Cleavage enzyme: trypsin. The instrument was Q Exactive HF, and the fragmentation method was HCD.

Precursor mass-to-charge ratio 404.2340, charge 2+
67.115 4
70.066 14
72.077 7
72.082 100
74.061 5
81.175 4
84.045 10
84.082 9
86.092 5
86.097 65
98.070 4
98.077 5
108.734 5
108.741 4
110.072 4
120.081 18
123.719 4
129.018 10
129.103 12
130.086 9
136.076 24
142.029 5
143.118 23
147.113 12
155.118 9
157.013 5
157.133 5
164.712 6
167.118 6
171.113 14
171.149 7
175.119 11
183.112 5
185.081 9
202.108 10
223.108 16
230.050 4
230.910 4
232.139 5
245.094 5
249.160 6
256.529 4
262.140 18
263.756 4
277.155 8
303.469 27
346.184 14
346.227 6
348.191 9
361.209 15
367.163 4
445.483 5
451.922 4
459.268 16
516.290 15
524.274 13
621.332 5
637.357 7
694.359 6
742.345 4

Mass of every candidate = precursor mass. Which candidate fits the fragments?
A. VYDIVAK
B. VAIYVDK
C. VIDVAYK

Answer: B
Counting the matched b and y ions gives 1 for A, 6 for B and 1 for C.

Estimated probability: 98%
Assigned peaks: 72.082 (immonium V); 86.097 (immonium L/I); 136.076 (immonium Y); 143.118 (a_2); 262.140 (y_2); 361.209 (y_3); 346.184 (y_6-NH3^2); 171.113 (b_2); 524.274 (y_4); 129.103 (y_1-H2O); 147.113 (y_1); 130.086 (y_1-NH3); 348.191 (internal-AIY); 84.082 (immonium K-NH3); 277.155 (internal-IY); 637.357 (y_5); 249.160 (internal-IY-CO)